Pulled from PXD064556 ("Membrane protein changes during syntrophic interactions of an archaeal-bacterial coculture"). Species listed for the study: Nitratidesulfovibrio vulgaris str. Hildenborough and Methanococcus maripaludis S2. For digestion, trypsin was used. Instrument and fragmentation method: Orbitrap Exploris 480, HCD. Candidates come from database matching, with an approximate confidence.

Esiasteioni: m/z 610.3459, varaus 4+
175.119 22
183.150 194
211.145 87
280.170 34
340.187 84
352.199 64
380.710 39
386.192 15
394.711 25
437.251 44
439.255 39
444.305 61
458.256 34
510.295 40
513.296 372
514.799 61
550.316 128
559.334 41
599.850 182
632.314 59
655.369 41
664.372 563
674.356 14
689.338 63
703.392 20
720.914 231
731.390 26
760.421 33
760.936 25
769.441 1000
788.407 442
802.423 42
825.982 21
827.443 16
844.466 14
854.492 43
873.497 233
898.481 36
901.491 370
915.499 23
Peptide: VFRDNVGIPIEVAIAAVDDRLR
Estimated probability: 0.99
Lower-ranked matches: none
Mods: none
Elemental formula: C108H180N32O32
Calculated monoisotopic mass: 2437.3441 Da
Precursor error: +4.2 ppm
Share of listed intensity explained: 94%
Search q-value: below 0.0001
Protein: Archaeal glutamate synthase [NADPH] (gltB, Q6M137)
Order not fixed by the main ion series: V1-N5, A16-V17, R20-L21
Fragment ions:
175.119 22 <y1>
183.150 194 <int(IP-CO)>
211.145 87 <int(IP)>
280.170 34 <y4++>
340.187 84 <int(PIE)>
352.199 64 <?>
380.710 39 <?>
386.192 15 <b7-NH3++>
394.711 25 <b7++>
437.251 44 <?>
439.255 39 <int(PIEV)>
444.305 61 <y3>
458.256 34 <y8++>
510.295 40 <int(PIEVA)>
513.296 372 <y14+++>
514.799 61 <y9++>
550.316 128 <y10++>
559.334 41 <y4>
599.850 182 <y11++>
632.314 59 <b5>
655.369 41 <y12-H2O++>
664.372 563 <y12++>
674.356 14 <y5>
689.338 63 <?>
703.392 20 <a6>
720.914 231 <y13++>
731.390 26 <b6>
760.421 33 <?>
760.936 25 <?>
769.441 1000 <y14++>
788.407 442 <b7>
802.423 42 <?>
825.982 21 <y15++>
827.443 16 <y7-NH3>
844.466 14 <y7>
854.492 43 <y16++>
873.497 233 <a8>
898.481 36 <y8-NH3>
901.491 370 <b8>
915.499 23 <y8>